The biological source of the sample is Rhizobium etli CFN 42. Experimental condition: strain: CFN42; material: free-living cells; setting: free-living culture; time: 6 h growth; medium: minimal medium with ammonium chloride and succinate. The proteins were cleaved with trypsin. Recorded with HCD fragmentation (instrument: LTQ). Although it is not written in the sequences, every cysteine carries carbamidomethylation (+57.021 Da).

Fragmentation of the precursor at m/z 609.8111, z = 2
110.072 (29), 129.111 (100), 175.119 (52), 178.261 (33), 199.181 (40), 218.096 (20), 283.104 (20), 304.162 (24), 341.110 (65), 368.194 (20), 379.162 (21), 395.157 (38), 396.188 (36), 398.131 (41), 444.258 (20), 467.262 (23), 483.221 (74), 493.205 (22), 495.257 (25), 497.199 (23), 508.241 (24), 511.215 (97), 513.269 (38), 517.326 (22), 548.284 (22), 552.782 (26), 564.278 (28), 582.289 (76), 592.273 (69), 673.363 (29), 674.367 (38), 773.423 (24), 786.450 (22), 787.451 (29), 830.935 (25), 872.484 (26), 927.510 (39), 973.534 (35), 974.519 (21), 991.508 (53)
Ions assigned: y1 +R 175.119, y2 +E 304.162, y6 773.423, y7 +V 872.484, y8 +T 973.534, a2 218.096
Top hit: NMTVQILDER - 90%
Matched intensity: 12%
Bond coverage: 5 of 9
Protein's organism: Rhizobium etli
Neutral mass: 1217.608 Da
Order not shown by the fragments: N1-M2, Q5-D8